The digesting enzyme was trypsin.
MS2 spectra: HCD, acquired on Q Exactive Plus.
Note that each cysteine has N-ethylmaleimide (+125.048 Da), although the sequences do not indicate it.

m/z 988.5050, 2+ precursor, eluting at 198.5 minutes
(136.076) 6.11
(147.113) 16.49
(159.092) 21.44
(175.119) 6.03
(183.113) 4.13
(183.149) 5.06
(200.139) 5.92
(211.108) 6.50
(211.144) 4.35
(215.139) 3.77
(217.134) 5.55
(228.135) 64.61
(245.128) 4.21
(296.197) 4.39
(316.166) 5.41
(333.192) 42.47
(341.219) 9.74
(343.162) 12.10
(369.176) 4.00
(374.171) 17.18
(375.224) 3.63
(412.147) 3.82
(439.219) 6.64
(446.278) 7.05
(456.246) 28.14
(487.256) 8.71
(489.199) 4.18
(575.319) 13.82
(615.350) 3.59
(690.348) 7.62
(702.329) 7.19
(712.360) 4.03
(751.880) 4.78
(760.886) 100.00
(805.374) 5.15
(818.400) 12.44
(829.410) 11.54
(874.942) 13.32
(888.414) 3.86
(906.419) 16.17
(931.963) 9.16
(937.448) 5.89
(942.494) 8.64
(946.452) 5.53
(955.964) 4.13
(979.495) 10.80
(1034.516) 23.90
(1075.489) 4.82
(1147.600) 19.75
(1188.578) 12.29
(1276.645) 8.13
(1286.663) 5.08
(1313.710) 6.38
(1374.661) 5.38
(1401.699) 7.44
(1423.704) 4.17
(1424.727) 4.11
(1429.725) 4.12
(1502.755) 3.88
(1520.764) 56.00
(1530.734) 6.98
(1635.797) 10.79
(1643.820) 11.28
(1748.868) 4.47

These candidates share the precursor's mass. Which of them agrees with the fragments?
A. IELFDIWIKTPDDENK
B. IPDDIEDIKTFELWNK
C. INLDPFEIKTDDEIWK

Pick C, INLDPFEIKTDDEIWK. Matches (b and y ions) = 3 for A, 3 for B and 28 for C.

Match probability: 99%
Assignments: y1 147.113, imm(W) 159.092, a2 200.139, b2-17 211.108, internal PF-28 217.134, b2 228.135, internal PF 245.128, y2-17 316.166, y2 333.192, b3 341.219, internal NLD 343.162, internal PFE 374.171, b4-17 439.219, y3 446.278, b4 456.246, internal PFEI 487.256, internal DPFE 489.199, y4 575.319, internal PFEIK 615.350, y5 690.348, y11^2 712.360, y12-18^2 751.880, y12^2 760.886, y6 805.374, y13^2 818.400, b7 829.410, y14^2 874.942, y7-18 888.414, y7 906.419, y15^2 931.963, b8 942.494, precursor-18^2 979.495, y8 1034.516, y9 1147.600, y10 1276.645, b11 1286.663, b12 1401.699, y11 1423.704, y12-18 1502.755, y12 1520.764, b13 1530.734, y13 1635.797, b14 1643.820, y14 1748.868